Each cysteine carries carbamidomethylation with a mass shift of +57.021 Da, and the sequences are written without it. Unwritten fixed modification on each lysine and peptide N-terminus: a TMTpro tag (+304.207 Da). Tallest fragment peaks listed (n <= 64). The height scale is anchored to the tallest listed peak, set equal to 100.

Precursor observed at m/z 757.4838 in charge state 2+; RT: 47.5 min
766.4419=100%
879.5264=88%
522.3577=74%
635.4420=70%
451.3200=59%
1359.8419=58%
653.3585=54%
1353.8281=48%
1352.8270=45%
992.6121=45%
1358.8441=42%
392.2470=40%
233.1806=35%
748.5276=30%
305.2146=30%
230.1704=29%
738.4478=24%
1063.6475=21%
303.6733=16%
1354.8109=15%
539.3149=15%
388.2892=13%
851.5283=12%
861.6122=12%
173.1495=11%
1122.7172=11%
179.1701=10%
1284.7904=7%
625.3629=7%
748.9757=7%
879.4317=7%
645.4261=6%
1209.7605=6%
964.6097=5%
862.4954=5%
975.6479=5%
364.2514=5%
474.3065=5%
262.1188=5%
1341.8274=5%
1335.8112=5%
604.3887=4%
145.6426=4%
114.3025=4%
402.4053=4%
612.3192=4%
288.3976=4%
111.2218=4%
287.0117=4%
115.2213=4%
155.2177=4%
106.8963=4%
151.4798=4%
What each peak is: 451.3200 = y1 +K; 522.3577 = y2 +A; 635.4420 = y3 +I; 748.5276 = y4 +I; 861.6122 = y5 +L; 975.6479 = y6 +N; 1122.7172 = y7 +F; 392.2470 = b1 +S; 539.3149 = b2 +F; 653.3585 = b3 +N; 766.4419 = b4 +L; 879.5264 = b5 +I; 992.6121 = b6 +I; 1063.6475 = b7 +A; 862.4954 = b5-NH3; 364.2514 = a1; 625.3629 = a3; 738.4478 = a4; 851.5283 = a5; 964.6097 = a6; 748.9757 = prec-NH3²⁺; 262.1188 = int FN; 305.2146 = intact tag
Assignment: SFNLIIAK
Assignment confidence: 0.99
Mods: only the fixed ones | Molecular formula: C59[13C]14H122N12[15N]4O17 | Precursor mass error: +0.4 ppm | Intensity explained: 64% | Backbone bonds with an ion: 7 of 7 | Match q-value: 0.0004 | Source protein: Carnitine O-palmitoyltransferase 2, mitochondrial (CPT2, P23786) | Protein positions: 355-362 | Organism: Homo sapiens

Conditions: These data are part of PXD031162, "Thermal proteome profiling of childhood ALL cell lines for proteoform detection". Sample from Homo sapiens. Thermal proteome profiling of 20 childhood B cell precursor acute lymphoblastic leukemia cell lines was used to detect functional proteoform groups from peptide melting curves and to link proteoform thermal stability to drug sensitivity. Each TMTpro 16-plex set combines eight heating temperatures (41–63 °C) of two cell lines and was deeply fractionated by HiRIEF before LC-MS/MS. Experimental condition: material: cells; health: childhood B cell precursor acute lymphoblastic leukemia; extract: soluble protein after heat treatment; fraction: 56. Peptides were generated by digestion with trypsin. Spectra were recorded on Q Exactive HF using HCD fragmentation.